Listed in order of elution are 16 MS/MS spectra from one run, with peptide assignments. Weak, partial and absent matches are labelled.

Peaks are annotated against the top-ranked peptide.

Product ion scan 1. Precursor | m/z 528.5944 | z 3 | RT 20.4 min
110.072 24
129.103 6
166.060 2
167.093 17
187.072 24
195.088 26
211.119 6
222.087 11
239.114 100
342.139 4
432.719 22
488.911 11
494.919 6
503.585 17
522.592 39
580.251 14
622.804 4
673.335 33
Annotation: 342.14: y3 +HEG; 580.25: y5 +HT; 432.72: y8++ +GKV; 622.80: y11++ +HKD; 673.34: y12++ +T; 239.11: b2 +TH; 187.07: y2-H2O; 211.12: a2; 522.59: parent-H2O+++; 110.07: immonium H
Putative peptide: THTHKDGKVHTHEG
Confidence: 0.90
Mods: none
Mass error: +0.8 ppm
Protein match: Metal-binding protein (PP_5378, Q88C05)

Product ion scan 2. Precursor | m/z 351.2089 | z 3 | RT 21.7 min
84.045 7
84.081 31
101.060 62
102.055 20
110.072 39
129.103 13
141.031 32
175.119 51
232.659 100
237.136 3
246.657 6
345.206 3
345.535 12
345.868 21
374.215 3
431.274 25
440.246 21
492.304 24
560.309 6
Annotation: 175.12: y1 +R; 431.27: y3 +QK; 560.31: y4 +E; 492.30: b4; 246.66: b4++; 345.21: parent-H2O+++; 345.54: parent-NH3+++; 84.05: immonium E-H2O; 84.08: immonium K-NH3; 102.06: immonium E; 110.07: immonium H
Putative peptide: VRVHEQKR
Confidence: 0.90
Mods: none
Mass error: +0.2 ppm
Protein match: Lipoprotein (PP_1204, Q88NK3)

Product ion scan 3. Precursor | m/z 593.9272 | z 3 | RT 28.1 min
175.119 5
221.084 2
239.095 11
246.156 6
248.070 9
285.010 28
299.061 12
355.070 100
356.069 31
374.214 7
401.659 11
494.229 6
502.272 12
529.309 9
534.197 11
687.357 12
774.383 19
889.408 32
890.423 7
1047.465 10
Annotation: 175.12: y1 +R; 246.16: y2 +A; 374.21: y3 +Q; 502.27: y4 +Q; 687.36: y6 +GQ; 774.38: y7 +S; 889.41: y8 +D; 248.07: b2 +SC[+57.0215]; 534.20: b5 +SQA
Putative peptide: SC[+57.0215]SQAAQSADSGQQQAR
Confidence: 0.99
Mods: carbamidomethylation on C2
Mass error: -0.2 ppm
Protein match: Methyl-accepting chemotaxis transducer (PP_0584, Q88QB0)

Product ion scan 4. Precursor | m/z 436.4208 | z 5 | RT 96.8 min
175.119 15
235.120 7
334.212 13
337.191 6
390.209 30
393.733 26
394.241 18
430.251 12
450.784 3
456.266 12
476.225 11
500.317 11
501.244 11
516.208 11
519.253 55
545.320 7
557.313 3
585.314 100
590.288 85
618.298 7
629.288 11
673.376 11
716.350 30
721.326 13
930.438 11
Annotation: 175.12: y1 +R; 476.23: y3 +WD; 930.44: y7; 501.24: y8++ +A; 618.30: y10++ +PH
Putative peptide: LLDHTTVYPHAPKNDWDR
Confidence: 0.90
Mods: none
Mass error: +1.0 ppm
Protein match: Transcriptional accessory protein (yhgF, Q88R88)
Further peaks fit a co-eluting peptide: RLWEMAENTR [z=3] - 390.21: y3; 519.25: y4; 585.31: b4; 590.29: y5; 721.33: y6

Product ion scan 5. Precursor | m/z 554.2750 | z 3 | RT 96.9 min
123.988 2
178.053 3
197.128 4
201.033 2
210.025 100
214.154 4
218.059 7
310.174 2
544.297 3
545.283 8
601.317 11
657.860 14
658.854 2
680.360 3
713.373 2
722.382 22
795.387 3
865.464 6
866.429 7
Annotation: 544.30: y9++; 601.32: y10++ +N; 657.86: y11++ +L; 722.38: y12++ +E; 218.06: b2 +GC[+57.0215]; 713.37: y12-H2O++
Putative peptide: GC[+57.0215]ELNVRDQIEATR
Confidence: 0.90
Mods: carbamidomethylation on C2
Mass error: +2.0 ppm
Protein match: Enoyl-[acyl-carrier-protein] reductase [NADH] (fabV, Q88E33)

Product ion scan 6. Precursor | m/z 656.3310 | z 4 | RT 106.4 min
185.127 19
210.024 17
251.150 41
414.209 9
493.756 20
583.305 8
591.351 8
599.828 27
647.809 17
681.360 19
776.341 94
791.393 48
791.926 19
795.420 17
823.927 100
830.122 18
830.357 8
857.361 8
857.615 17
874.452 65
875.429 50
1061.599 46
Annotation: 591.35: y5; 681.36: y12++; 795.42: y14++ +DL; 823.93: y15++ +G; 874.45: y16++ +T; 583.31: y16+++; 776.34: b8; 791.93: y15-CH4SO++
Putative peptide: STGDKTADVTGDLTM[+15.9949]HGVTKPVTFK
Confidence: 0.90
Mods: oxidation on M15
Mass error: -2.2 ppm
Protein match: UPF0312 protein PP_4981 (PP_4981, Q88D47)

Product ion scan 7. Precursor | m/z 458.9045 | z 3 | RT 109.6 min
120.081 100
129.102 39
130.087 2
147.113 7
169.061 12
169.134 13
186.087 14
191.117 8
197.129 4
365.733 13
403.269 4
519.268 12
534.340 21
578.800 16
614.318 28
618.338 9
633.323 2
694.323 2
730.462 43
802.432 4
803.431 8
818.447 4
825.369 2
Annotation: 147.11: y1 +K; 403.27: y4 +GAK; 578.80: y10++; 614.32: y11++ +A; 694.32: b6; 825.37: b7 +M; 129.10: y1-H2O; 130.09: y1-NH3; 191.12: a2; 120.08: immonium F
Putative peptide: FADRFGMFGAKK
Confidence: 0.99
Mods: none
Mass error: +0.2 ppm
Protein match: Large ribosomal subunit protein bL31 (rpmE, Q88CU3)

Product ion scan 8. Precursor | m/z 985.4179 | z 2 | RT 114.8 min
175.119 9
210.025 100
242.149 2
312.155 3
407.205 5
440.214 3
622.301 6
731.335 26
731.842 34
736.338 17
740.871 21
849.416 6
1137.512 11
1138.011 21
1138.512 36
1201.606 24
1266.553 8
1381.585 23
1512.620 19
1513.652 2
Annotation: 175.12: y1 +R; 407.21: y3 +TM; 622.30: y5 +SQ; 736.34: y6 +N; 849.42: y7 +L; 1137.51: y9 +C[+57.0215]Q; 1266.55: y10 +E; 1381.59: y11 +D; 1512.62: y12 +M; 312.16: b3-H2O; 440.21: b4-H2O
Putative peptide: ESIQMDEC[+57.0215]QLNSQTMR
Confidence: 0.90
Mods: carbamidomethylation on C8
Mass error: -6.4 ppm
Protein match: Uncharacterized protein (PP_5526, A0A140FW80)

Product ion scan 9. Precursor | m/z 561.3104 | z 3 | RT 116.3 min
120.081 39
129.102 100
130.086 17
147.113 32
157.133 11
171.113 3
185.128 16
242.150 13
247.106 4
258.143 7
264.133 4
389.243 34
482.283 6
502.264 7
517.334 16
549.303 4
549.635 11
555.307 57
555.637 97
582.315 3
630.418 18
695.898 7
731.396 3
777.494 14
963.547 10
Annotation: 147.11: y1 +K; 389.24: y3 +IE; 517.33: y4 +K; 630.42: y5 +L; 777.49: y6 +F; 963.55: y8 +GE; 482.28: y8++; 582.32: y10++ +AE; 695.90: y12++ +KV; 129.10: y1-H2O; 130.09: y1-NH3; 258.14: y2-H2O; 502.26: b4-NH3; 264.13: a2; 555.31: parent-H2O+++; 555.64: parent-NH3+++; 171.11: int VA; 120.08: immonium F
Putative peptide: QYKVAEGEFLKIEK
Confidence: 0.99
Mods: none
Mass error: +0.4 ppm
Protein match: Large ribosomal subunit protein bL21 (rplU, Q88Q10)

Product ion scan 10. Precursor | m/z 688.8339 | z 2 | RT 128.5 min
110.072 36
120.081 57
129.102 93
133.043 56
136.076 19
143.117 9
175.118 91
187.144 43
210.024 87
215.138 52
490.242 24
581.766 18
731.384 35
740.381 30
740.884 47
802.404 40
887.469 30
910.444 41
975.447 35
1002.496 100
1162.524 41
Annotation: 175.12: y1 +R; 490.24: y3 +WE; 731.38: y5 +QI; 887.47: y7 +GV; 1002.50: y8 +D; 1162.52: y9 +C[+57.0215]; 581.77: y9++; 215.14: b2 +IT; 187.14: a2; 133.04: immonium C(cam)
Putative peptide: ITC[+57.0215]DGVQIWER
Confidence: 0.50
Other possibilities: ITC[+57.0215]DGVQLWER 0.50
Mass alone cannot separate the I and L versions.

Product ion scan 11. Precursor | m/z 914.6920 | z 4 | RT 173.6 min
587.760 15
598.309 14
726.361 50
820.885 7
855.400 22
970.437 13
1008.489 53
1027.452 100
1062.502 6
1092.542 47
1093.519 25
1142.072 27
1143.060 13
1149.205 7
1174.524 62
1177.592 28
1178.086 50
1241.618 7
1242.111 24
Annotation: 598.31: y5; 726.36: y7 +GA; 855.40: y8 +E; 970.44: y9 +D; 1027.45: y10 +G; 1174.52: y11 +F; 587.76: y11++; 820.89: y16++; 1008.49: b18++; 1092.54: b20++ +PA; 1142.07: b21++ +V; 1177.59: b22++ +A; 1241.62: b23++ +Q; 1178.09: b22++ isotope
Putative peptide: VLGAMFNDEKYFAHHAALPAVAQFGDEGAANHTR
Confidence: 0.90
Mods: none
Mass error: -1.0 ppm
Protein match: N-succinylarginine dihydrolase (astB, Q88EI5)

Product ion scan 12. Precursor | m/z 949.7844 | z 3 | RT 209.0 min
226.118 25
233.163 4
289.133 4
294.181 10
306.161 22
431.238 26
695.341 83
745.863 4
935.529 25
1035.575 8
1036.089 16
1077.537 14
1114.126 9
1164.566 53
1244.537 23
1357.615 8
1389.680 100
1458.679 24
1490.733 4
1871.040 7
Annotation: 294.18: y2 +FK; 431.24: y3 +H; 1077.54: y9; 1164.57: y10 +S; 1389.68: y12 +PQ; 695.34: y12++; 1490.73: y13 +T; 745.86: y13++; 1244.54: b10; 1357.62: b11 +I; 1458.68: b12 +T; 306.16: a2; 226.12: int PQ
Putative peptide: WFNDEKGYGFITPQSGDDLFVHFK
Confidence: 0.90
Mods: none
Mass error: -0.9 ppm
Protein match: Cold shock protein CapB (capB, Q88NV5)

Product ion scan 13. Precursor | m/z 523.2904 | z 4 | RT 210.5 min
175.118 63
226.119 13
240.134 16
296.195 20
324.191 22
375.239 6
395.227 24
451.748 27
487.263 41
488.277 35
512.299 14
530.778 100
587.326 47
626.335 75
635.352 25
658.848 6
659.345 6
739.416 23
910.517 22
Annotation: 175.12: y1 +R; 375.24: y3 +SI; 512.30: y4 +H; 626.34: y5 +N; 739.42: y6 +I; 451.75: y7++ +Y; 487.26: y8++ +A; 530.78: y9++ +S; 587.33: y10++ +L; 635.35: y11-NH3++; 240.13: b2-H2O; 659.35: b6-NH3
Putative peptide: EKLAAYQLLSAYINHSIR
Confidence: 0.99
Mods: none
Mass error: +0.2 ppm
Protein match: Phospholipid/glycerol acyltransferase domain-containing protein (PP_0756, Q88PU2)

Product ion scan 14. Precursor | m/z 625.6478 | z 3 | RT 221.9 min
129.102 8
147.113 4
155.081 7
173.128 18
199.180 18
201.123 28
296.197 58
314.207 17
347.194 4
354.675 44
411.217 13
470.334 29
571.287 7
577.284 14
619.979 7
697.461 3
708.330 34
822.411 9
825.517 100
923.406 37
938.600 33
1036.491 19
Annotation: 147.11: y1 +K; 347.19: y3 +AE; 577.28: y5 +TE; 708.33: y6 +M; 923.41: y8 +SQ; 1036.49: y9 +I; 129.10: y1-H2O; 571.29: b5-H2O; 354.68: b6-H2O++; 822.41: b7-NH3; 411.22: b7-H2O++; 619.98: parent-NH3+++; 296.20: int LIS-H2O; 314.21: int LIS
Putative peptide: QAFIEHLISQMTEAEK
Confidence: 0.90
Mods: none
Mass error: -1.5 ppm
Protein match: Periplasmic beta-glucosidase (bglX, Q88N13)

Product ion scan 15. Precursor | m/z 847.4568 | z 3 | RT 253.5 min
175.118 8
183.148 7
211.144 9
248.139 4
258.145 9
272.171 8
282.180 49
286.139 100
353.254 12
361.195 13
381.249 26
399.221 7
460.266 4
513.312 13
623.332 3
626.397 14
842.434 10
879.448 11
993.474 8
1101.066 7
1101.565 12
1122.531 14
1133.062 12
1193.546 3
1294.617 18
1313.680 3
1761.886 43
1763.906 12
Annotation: 175.12: y1 +R; 361.20: y2 +W; 460.27: y3 +V; 623.33: y4 +Y; 879.45: y7 +GQA; 993.47: y8 +N; 1122.53: y9 +E; 1294.62: y11 +TA; 1761.89: y16; 286.14: b3 +DGL; 399.22: b4 +I; 258.15: a3; 183.15: int IP-CO; 211.14: int IP; 282.18: int PLA; 381.25: int GLIP
Putative peptide: DGLIPLAVPLSAVTAENGQAYVWR
Confidence: 0.90
Mods: none
Mass error: +2.0 ppm
Protein match: RND membrane fusion protein (PP_1516, Q88MQ4)

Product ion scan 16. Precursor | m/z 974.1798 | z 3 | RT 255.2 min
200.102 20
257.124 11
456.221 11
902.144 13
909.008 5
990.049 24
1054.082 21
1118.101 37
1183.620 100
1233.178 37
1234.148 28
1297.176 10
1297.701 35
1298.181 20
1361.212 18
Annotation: 990.05: y17++; 1054.08: y18++ +Q; 1118.10: y19++ +Q; 1183.62: y20++ +M; 1233.18: y21++ +V; 1297.18: y22++ +Q; 1361.21: y23++ +Q; 200.10: b2 +AQ; 456.22: b4 +QQ; 257.12: int QQ
Putative peptide: AQQQVMQQYQVLSQMLRPLGFSIAR
Confidence: 0.90
Mods: none
Mass error: -1.2 ppm
Protein match: Cell division protein FtsQ (ftsQ, Q88N73)

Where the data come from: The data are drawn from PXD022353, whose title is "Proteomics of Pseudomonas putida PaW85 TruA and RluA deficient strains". This sample is of Pseudomonas putida KT2440 origin. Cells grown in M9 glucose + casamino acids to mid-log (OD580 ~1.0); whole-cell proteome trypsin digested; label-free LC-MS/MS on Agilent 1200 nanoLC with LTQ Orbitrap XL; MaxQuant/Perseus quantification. Digestion was done with trypsin. Which instrument? LTQ Orbitrap XL.